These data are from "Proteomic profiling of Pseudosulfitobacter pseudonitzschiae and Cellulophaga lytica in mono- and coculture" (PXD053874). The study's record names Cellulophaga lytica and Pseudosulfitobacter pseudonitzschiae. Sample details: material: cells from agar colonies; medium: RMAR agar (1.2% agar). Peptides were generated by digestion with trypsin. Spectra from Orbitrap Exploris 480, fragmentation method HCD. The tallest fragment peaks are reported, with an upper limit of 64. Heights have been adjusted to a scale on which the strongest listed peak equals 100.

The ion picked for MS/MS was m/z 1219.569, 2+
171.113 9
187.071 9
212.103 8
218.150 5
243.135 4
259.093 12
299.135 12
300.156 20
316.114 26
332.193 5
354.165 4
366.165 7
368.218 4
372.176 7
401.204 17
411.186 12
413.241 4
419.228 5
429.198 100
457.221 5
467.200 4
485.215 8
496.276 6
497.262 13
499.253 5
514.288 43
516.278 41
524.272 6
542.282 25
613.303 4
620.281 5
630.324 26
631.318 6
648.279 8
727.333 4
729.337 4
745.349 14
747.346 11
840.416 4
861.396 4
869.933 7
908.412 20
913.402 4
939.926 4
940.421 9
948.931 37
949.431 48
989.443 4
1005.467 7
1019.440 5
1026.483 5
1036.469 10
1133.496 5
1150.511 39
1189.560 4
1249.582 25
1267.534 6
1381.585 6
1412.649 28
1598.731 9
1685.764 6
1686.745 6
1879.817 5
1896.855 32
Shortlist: {"LGEEIPNSWYVNQYDNPSNAK": 0.99}
PTMs: none; Formula: C108H156N28O37; Calculated monoisotopic mass: 2437.1186 Da; Matched intensity: 89%; Bond coverage: 17 of 20; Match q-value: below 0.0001; Protein match: Cysteine synthase (Celly_2204, F0RFQ0); Species: Cellulophaga lytica; Neutral mass: 2437.123 Da; Residues the ladder does not order: L1-G2, P6-N7, A20-K21
Identified fragments: 171.113 b2, 187.071 int. GE, 212.103 int. PN, 218.150 y2, 243.135 int. EI, 259.093 int. EE, 299.135 int. PNS, 300.156 b3, 316.114 int. GEE, 332.193 y3, 354.165 int. EEI-H2O, 372.176 int. EEI, 401.204 a4, 411.186 b4-H2O, 419.228 y4, 429.198 b4, 485.215 int. PNSW, 499.253 y5-NH3, 514.288 a5, 516.278 y5, 524.272 b5-H2O, 542.282 b5, 630.324 y6, 648.279 int. PNSWY, 727.333 y7-H2O, 745.349 y7, 747.346 int. PNSWYV, 840.416 b8, 908.412 y8, 939.926 y16-H2O 2+, 940.421 y16-NH3 2+, 948.931 y16 2+, 949.431 y16 2+ iso1, 1005.467 y17 2+, 1019.440 y9-NH3, 1026.483 b9, 1036.469 y9, 1133.496 y10-NH3, 1150.511 y10, 1189.560 b10, 1249.582 y11, 1412.649 y12, 1598.731 y13, 1685.764 y14, 1879.817 y16-NH3, 1896.855 y16